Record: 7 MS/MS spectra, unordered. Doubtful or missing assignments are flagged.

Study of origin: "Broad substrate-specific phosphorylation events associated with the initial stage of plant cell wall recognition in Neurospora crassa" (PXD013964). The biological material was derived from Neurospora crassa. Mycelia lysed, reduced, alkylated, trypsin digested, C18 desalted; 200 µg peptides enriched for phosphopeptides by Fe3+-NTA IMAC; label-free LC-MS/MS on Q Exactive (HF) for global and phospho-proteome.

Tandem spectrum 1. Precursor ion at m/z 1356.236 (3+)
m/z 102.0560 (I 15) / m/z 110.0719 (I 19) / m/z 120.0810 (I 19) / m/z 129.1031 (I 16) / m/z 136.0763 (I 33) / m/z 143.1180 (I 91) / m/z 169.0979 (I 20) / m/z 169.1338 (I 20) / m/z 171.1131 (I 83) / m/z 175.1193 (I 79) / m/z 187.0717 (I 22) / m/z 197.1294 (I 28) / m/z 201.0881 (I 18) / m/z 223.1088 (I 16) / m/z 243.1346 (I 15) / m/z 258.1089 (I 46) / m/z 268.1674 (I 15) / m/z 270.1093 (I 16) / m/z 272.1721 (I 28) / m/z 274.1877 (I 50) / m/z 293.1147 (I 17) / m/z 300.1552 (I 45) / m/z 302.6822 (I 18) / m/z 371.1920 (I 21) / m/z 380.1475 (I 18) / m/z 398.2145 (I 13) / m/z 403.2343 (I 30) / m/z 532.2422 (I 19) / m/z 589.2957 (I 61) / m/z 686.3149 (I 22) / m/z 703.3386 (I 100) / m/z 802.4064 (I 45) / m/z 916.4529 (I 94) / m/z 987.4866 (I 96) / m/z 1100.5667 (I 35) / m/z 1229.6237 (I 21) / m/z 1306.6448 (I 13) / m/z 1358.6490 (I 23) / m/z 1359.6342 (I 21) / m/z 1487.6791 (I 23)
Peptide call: unassigned

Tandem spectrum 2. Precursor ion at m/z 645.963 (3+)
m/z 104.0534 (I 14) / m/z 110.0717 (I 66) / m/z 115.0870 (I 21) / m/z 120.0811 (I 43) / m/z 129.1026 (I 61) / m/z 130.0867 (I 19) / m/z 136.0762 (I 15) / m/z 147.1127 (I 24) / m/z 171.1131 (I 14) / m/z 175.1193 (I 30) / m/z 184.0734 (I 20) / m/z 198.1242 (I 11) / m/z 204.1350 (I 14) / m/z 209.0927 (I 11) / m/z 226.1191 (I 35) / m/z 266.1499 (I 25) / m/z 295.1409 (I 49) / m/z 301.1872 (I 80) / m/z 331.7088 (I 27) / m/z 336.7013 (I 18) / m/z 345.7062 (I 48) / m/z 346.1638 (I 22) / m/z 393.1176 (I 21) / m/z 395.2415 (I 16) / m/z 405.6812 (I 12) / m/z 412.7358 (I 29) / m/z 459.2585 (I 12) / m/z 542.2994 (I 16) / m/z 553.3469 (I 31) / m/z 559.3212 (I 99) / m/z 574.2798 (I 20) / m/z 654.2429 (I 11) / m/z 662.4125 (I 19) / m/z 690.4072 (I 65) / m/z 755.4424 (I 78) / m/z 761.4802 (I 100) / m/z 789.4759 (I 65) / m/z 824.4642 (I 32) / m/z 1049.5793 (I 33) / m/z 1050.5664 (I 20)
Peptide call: no peptide assigned

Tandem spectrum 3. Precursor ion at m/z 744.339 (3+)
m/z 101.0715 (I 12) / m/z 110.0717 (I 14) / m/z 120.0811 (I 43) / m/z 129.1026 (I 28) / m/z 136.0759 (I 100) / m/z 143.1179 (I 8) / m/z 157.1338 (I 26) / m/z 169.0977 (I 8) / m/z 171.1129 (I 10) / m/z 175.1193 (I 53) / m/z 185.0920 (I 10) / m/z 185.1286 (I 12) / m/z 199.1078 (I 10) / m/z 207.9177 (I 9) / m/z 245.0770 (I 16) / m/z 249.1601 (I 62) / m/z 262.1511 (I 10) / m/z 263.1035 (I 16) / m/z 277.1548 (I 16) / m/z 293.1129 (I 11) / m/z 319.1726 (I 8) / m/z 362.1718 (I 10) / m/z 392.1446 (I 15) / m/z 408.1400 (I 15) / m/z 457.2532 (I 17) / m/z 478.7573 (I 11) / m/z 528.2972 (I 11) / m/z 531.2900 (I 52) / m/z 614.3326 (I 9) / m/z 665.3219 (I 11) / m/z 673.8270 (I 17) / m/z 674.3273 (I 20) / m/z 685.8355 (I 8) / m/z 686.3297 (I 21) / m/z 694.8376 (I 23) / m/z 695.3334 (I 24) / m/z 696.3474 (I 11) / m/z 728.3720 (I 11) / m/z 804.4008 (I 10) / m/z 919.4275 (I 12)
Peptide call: no confident match

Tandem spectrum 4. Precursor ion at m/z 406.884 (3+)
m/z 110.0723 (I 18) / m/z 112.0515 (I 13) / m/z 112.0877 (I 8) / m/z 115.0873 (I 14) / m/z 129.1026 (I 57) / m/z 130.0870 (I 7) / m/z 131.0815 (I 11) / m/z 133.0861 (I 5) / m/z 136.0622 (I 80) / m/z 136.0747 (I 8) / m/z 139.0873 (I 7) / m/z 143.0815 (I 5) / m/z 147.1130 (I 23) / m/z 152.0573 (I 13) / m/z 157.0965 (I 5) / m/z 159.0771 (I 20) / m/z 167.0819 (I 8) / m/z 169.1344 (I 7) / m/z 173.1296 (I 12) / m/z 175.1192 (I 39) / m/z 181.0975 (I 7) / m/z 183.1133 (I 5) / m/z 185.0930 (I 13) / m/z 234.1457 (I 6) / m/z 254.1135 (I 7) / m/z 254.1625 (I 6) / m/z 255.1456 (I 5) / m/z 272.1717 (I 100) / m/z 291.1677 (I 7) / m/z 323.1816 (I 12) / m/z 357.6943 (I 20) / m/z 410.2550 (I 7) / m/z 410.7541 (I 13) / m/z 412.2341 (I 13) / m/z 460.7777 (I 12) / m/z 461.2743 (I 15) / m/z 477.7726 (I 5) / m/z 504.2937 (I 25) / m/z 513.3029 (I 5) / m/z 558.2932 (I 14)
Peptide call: LSTPRPKS(+79.97)PR, 90%
Modified residues: phosphorylation on S8
Calculated mass: 1217.6282 Da
Backbone bonds with an ion: 2 of 9
Assignments: y1 +R at 175.1192; y2 +P at 272.1717; y2-H2O at 254.1625; y2-NH3 at 255.1456; y7-H3PO4²⁺ at 410.2550; y8-H3PO4²⁺ at 460.7777; y9-H3PO4²⁺ at 504.2937; b2-H2O at 183.1133; a2 at 173.1296; imm(R-NH3) at 112.0877

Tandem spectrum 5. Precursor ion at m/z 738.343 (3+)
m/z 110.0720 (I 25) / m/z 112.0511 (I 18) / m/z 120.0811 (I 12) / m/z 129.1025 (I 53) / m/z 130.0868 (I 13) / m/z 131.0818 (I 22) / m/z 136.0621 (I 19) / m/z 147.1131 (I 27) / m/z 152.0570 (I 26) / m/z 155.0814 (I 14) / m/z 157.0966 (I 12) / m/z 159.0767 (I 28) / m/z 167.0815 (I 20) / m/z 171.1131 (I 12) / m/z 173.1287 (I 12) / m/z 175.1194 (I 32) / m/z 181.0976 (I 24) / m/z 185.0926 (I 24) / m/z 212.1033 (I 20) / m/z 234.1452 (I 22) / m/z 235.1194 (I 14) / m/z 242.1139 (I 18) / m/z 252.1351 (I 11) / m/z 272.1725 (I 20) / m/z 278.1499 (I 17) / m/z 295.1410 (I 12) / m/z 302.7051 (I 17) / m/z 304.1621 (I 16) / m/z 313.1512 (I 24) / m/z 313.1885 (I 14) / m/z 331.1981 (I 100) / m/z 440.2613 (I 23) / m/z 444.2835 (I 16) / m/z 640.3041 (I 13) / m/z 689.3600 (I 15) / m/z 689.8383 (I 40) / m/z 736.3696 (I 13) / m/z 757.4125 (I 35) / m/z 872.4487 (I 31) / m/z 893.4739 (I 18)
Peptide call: unknown

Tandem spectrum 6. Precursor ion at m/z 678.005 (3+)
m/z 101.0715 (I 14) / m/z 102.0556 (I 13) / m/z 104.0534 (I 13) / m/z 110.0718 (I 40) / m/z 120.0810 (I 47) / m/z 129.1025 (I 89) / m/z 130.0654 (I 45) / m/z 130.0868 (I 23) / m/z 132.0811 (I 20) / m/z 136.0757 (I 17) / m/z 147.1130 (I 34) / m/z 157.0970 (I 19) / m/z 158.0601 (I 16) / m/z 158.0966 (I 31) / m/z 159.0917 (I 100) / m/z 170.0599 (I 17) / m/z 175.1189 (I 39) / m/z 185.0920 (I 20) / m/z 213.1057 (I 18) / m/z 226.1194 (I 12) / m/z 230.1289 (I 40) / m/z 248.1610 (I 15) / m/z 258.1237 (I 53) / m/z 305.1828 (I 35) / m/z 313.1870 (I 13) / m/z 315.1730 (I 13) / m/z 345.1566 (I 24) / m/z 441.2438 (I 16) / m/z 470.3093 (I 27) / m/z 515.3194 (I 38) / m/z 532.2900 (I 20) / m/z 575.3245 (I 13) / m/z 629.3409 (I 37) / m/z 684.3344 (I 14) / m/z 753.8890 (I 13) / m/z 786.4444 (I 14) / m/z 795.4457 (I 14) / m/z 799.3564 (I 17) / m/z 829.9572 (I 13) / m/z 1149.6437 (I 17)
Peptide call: none found

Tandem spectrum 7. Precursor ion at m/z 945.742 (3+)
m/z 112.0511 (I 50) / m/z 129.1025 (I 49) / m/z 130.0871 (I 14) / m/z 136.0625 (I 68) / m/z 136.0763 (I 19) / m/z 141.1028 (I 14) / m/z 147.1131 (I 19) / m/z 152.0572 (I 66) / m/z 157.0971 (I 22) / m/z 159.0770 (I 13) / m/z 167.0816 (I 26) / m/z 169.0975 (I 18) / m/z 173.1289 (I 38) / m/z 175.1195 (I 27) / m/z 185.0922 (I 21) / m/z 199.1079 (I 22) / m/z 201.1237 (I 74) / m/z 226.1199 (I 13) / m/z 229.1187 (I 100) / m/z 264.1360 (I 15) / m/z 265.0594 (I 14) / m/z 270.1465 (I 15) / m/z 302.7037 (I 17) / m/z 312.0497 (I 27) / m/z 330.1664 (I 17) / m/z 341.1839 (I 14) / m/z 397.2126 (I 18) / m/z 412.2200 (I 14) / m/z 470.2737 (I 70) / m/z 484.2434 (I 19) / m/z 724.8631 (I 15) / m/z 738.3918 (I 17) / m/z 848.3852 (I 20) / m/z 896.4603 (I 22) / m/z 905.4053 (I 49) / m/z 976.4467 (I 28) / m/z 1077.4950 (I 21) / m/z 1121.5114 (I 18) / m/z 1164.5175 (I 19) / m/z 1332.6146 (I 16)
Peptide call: no confident match